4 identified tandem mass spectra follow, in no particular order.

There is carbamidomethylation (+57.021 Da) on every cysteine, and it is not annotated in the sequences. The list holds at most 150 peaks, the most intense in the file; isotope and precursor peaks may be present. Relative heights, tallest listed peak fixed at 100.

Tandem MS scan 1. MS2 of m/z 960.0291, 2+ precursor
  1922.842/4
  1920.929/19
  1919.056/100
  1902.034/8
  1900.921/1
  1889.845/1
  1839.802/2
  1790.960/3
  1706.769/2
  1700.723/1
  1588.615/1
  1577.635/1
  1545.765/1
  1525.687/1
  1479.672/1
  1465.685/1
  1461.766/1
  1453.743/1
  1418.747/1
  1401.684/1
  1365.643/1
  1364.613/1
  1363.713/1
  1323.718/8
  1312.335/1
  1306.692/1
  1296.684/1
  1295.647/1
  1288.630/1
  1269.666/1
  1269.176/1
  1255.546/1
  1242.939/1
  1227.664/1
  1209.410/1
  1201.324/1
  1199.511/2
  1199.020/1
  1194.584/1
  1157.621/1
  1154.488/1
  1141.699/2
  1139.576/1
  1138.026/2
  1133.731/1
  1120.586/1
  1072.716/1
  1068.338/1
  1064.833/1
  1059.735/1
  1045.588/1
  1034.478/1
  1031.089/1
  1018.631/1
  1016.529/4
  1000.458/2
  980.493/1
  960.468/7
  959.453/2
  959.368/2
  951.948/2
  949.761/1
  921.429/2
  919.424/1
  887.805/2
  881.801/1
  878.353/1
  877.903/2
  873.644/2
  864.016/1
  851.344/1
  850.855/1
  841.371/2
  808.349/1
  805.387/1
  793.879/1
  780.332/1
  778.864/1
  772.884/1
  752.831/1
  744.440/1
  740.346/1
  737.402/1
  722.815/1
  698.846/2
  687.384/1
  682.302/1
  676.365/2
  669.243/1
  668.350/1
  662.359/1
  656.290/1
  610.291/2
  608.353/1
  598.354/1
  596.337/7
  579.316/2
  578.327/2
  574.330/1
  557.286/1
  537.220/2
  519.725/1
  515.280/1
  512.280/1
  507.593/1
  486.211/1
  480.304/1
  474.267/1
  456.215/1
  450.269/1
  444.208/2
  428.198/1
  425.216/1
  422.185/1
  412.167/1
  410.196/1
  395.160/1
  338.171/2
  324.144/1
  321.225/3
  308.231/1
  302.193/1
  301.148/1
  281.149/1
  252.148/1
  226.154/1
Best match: KPLQEPPIPGWAGYLPR
Confidence in the match: 0.90
Matched intensity: 47%
Bonds covered: 5 of 16
Ions assigned:
676.365  y6
1016.529  y9
1323.718  y12
662.359  y12++
1790.960  y16
226.154  b2
596.337  b5
1306.692  y12-NH3
321.225  b3-H2O
450.269  b4-NH3
578.327  b5-H2O
579.316  b5-NH3
1296.684  b12-H2O
1919.056  precursor

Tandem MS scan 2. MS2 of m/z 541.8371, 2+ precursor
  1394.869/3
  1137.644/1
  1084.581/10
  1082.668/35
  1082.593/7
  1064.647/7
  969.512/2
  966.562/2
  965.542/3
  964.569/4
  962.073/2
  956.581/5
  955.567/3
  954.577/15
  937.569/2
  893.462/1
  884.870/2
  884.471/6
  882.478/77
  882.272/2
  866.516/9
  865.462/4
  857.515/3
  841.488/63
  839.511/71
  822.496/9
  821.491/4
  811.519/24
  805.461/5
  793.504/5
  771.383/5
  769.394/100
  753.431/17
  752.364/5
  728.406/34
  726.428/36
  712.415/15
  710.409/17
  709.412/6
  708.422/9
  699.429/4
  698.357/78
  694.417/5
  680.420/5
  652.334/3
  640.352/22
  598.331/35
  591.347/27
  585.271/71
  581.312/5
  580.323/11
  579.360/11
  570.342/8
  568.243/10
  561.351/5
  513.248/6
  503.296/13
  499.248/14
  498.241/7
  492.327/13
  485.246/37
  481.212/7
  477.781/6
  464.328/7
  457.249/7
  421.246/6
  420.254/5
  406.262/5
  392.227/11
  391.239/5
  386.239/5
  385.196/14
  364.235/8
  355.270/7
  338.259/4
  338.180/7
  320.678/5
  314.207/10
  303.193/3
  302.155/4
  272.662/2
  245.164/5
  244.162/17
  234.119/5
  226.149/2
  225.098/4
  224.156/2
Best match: KLLHSFLPK
Confidence in the match: 0.99
Matched intensity: 37%
Bonds covered: 7 of 8
Ions assigned:
244.162  y2
591.347  y5
728.406  y6
841.488  y7
421.246  y7++
954.577  y8
355.270  b3
492.327  b4
579.360  b5
726.428  b6
839.511  b7
420.254  b7++
561.351  b5-H2O
708.422  b6-H2O
821.491  b7-H2O
811.519  a7
1082.668  precursor
338.180  internal LHS
364.235  internal LLH
485.246  internal LHSF
245.164  y2 M+1

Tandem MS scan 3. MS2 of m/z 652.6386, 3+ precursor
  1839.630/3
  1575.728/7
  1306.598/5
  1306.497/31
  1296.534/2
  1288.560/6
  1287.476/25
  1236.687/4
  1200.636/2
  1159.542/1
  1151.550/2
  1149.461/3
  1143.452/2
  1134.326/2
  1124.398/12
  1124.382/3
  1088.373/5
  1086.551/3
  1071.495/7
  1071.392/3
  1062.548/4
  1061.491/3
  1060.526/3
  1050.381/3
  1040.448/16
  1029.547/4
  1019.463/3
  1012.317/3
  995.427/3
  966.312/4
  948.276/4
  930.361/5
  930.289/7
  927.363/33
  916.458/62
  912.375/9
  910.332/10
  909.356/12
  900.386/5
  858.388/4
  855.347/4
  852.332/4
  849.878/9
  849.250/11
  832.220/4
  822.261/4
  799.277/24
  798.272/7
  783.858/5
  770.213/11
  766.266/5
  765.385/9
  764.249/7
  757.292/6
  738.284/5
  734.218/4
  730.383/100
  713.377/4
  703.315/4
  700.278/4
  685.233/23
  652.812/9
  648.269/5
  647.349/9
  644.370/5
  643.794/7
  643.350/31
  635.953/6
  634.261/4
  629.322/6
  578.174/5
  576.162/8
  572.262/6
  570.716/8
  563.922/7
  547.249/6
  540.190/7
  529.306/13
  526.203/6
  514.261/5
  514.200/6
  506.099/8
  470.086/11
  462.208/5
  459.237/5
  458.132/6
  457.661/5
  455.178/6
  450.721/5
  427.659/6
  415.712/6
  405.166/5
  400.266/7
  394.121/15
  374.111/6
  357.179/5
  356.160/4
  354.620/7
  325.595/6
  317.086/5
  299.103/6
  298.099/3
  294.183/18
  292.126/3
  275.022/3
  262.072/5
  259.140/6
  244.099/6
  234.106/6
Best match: EIHCSENGLWSNEKPR
Confidence in the match: 0.90
Matched intensity: 35%
Bonds covered: 7 of 15
Ions assigned:
400.266  y3
529.306  y4
643.350  y5
730.383  y6
916.458  y7
1029.547  y8
1086.551  y9
927.363  b8
1040.448  b9
357.179  y6-NH3++
738.284  b6-H2O
852.332  b7-H2O
909.356  b8-H2O
910.332  b8-NH3
455.178  b8-H2O++
1296.534  b11-NH3
648.269  b11-H2O++

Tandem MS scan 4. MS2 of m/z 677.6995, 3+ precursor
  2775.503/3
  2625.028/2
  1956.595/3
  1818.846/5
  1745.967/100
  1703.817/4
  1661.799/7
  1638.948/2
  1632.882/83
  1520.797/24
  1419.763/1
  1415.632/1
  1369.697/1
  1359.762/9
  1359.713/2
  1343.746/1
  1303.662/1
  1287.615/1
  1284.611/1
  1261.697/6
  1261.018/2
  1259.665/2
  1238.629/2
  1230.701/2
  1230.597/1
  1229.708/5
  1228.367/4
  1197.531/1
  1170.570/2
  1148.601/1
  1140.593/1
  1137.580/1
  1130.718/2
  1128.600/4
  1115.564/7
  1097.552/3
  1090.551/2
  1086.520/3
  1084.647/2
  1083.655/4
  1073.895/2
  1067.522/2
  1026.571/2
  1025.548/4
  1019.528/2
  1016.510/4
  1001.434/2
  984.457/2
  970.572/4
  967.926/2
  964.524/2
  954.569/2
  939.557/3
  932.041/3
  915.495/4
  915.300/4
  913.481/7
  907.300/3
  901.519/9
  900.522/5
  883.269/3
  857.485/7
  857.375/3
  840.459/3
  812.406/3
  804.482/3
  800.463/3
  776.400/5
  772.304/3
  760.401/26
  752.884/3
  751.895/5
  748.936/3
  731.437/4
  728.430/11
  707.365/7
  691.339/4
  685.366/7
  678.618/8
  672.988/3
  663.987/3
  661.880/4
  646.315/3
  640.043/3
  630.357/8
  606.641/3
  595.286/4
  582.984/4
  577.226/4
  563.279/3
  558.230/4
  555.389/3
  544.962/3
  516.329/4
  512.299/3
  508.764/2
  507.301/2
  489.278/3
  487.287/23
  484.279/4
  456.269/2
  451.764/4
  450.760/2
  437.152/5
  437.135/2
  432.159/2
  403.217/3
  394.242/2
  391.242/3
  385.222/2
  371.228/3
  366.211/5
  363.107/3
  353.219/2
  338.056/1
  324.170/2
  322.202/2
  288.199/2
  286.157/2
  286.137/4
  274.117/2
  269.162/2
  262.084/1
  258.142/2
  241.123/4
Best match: DGIILCEFINKLQPGSVK
Confidence in the match: 0.90
Matched intensity: 43%
Bonds covered: 8 of 17
Ions assigned:
487.287  y5
728.430  y7
970.572  y9
1083.655  y10
1359.762  y12
760.401  y13++
1632.882  y14
1745.967  y15
286.137  b3
512.299  b5
1303.662  b11
751.895  y13-NH3++
258.142  a3
437.152  internal CEF

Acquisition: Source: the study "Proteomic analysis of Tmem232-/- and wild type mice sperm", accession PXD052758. The sample is from Mus musculus. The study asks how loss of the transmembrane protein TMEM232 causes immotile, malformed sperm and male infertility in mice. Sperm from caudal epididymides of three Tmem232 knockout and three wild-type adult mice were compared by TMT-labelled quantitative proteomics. Sperm lysed in 8 M urea with protease inhibitors, sonicated, BCA-quantified, trypsin-digested, TMT-labelled; UPLC coupled to timsTOF Pro; MaxQuant search against UniProt mouse. The proteins had been digested by trypsin. Run on timsTOF Pro. Charge deconvolution was applied to those fragments whose charge was readable.